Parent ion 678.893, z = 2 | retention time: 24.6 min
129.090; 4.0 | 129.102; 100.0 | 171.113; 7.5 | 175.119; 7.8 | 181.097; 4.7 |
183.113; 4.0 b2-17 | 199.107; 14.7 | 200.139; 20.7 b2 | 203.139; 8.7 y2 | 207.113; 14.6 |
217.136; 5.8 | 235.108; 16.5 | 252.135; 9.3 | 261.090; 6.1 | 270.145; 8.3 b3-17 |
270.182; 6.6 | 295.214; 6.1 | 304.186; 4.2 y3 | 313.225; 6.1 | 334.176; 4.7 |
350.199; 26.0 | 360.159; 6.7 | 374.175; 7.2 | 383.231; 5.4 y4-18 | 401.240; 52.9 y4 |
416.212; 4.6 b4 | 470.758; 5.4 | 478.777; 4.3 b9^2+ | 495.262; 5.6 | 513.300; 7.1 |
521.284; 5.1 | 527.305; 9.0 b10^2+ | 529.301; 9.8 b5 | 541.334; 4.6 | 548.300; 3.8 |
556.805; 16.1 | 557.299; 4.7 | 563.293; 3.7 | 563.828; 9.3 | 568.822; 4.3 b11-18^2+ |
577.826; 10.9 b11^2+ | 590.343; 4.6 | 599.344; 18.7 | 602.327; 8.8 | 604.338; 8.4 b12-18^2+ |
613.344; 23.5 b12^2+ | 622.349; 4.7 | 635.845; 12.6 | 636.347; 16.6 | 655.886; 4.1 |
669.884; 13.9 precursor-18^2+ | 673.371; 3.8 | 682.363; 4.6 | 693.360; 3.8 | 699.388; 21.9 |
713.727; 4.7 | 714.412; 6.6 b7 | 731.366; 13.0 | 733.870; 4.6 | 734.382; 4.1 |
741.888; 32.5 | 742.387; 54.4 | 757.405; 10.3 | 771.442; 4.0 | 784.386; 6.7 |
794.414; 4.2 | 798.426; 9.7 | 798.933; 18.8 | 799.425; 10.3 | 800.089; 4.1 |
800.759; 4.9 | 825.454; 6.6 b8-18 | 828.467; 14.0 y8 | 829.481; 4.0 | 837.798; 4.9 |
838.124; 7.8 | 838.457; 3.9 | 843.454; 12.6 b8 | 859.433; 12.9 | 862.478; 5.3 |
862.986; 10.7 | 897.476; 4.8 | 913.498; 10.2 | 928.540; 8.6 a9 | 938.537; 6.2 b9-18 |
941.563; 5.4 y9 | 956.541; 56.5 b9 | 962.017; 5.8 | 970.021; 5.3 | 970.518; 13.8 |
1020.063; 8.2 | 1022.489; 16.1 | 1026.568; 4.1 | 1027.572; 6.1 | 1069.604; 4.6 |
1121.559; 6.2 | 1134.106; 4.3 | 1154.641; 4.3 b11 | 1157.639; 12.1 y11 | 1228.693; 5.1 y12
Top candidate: KASELGKEIPTAL (0.99)
Calculated mass: 1355.7660 Da; Share of listed intensity explained: 31%; Source protein: Acetolactate synthase (Amuc_1650, B2UM25); Organism: Akkermansia muciniphila; Precursor neutral mass: 1355.771 Da; Order not fixed by the main ion series: S3-E4, G6-K7
Apparently also in the isolation window: SFVYQEGLEQR/2 at m/z 678.33, with 175.119 y1 | 235.108 b2 | 334.176 b3 | 602.327 y5 | 731.366 y6 | 1022.489 y8 | 1121.559 y9

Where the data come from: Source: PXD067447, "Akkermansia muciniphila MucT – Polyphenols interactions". Source species: Akkermansia muciniphila ATCC BAA-835. Digestion enzyme: trypsin. How were the spectra acquired? On Orbitrap Exploris 480, using HCD.